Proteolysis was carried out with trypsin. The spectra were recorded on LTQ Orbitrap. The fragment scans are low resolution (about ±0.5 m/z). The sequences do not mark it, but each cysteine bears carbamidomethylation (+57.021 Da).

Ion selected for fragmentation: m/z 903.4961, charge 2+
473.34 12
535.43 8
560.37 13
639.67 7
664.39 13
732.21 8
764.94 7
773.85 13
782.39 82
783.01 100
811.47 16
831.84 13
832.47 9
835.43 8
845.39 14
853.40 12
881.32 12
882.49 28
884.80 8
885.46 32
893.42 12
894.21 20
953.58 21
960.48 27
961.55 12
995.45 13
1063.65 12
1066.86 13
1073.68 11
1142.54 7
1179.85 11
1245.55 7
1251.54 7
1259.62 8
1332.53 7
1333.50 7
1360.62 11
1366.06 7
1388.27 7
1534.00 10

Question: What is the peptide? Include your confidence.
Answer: GSQPAGELLAAFELIQR(+6.02)
Probability: 99%

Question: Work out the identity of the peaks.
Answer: 882.49 [y7], 953.58 [y8], 811.47 [y6], 995.45 [b11], 664.39 [y5], 853.40 [b9], 1179.85 [y10], 1534.00 [y14], 835.43 [b9-H2O], 535.43 [y4], 1142.54 [b12]